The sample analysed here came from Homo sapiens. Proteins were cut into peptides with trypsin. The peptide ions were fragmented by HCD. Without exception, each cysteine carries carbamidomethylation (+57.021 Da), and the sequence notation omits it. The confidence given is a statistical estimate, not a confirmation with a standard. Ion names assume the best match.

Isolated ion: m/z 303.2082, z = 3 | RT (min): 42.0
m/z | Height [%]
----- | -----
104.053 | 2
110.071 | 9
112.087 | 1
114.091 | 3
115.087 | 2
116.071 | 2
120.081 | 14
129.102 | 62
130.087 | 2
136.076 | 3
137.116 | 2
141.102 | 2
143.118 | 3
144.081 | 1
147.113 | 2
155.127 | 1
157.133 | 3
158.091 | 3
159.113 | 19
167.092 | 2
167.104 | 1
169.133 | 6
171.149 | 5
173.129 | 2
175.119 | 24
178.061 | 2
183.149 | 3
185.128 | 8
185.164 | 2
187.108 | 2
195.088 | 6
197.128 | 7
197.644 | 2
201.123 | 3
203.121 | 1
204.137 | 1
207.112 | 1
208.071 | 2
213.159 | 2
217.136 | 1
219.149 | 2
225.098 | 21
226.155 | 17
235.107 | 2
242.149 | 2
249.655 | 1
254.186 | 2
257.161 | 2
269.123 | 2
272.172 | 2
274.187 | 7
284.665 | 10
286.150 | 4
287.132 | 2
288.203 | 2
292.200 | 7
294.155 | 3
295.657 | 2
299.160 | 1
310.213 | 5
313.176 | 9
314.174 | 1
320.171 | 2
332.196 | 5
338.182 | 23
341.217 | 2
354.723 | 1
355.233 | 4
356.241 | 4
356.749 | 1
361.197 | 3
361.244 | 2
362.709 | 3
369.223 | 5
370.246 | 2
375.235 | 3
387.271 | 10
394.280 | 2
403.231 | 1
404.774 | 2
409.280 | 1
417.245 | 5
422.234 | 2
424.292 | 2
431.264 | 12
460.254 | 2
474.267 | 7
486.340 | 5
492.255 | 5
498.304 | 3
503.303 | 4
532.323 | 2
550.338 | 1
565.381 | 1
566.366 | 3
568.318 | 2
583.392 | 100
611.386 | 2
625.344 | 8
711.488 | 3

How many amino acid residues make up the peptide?
Number of residues: 8.

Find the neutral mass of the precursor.
906.603 Da. Working: subtract the proton mass 1.00728 from the m/z, then multiply by 3.

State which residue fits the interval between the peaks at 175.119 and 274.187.
The residue matching the gap of 99.068 is valine (V), residue mass 99.068.

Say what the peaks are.
112.087 is imm. R-NH3, 158.091 is y1-NH3, 169.133 is a2, 175.119 is y1, 197.128 is b2, 257.161 is y2-NH3, 274.187 is y2, 292.200 is y5(2+), 310.213 is internal-PVL, 370.246 is y3-NH3, 387.271 is y3, 404.774 is y7(2+), 409.280 is internal-PVLV, 486.340 is y4, 566.366 is y5-NH3, 583.392 is y5, 711.488 is y6

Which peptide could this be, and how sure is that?
VPKPVLVR [high, 99%]

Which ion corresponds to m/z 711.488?
That peak, m/z 711.488, is y6: the last 6 residues (KPVLVR), charge 1+.

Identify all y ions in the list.
y1, y2, y3, y4, y5, y6 and y7.

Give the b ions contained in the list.
b2.